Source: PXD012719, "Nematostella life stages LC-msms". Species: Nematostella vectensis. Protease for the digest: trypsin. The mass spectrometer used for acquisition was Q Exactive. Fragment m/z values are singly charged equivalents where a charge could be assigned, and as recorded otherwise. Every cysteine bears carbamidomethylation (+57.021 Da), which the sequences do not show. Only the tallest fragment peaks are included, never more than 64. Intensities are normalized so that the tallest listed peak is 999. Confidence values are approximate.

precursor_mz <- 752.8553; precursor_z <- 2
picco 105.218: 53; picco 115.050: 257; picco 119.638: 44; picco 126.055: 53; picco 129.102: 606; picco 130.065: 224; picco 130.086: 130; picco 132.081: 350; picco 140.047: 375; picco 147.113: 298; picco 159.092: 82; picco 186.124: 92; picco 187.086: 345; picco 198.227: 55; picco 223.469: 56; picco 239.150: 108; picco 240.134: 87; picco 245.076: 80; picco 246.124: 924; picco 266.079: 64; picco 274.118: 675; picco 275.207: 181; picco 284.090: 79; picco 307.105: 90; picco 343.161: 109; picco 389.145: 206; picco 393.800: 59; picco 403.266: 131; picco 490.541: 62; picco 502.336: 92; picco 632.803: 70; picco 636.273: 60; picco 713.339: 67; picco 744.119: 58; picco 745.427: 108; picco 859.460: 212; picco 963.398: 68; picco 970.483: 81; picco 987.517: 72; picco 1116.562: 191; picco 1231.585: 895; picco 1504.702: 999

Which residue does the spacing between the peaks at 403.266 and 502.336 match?
Measured gap 99.070 versus residue mass 99.068: a match to valine (V).

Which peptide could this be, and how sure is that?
{"SWDEQNNEVQKK": "99%"}

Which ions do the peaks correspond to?
147.113 -> y1 +K, 275.207 -> y2 +K, 403.266 -> y3 +Q, 502.336 -> y4 +V, 745.427 -> y6 +NE, 859.460 -> y7 +N, 987.517 -> y8 +Q, 1116.562 -> y9 +E, 1231.585 -> y10 +D, 274.118 -> b2 +SW, 389.145 -> b3 +D, 129.102 -> y1-H2O, 130.086 -> y1-NH3, 246.124 -> a2, 1504.702 -> prec, 245.076 -> int. DE, 343.161 -> int. NEV, 159.092 -> immonium W

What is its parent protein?
Dihydropteridine reductase (NEMVEDRAFT_v1g242045, A7S0R5), residues 56 to 67.

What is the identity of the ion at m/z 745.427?
m/z 745.427 represents y6, namely the last 6 residues (NEVQKK), charge 1+.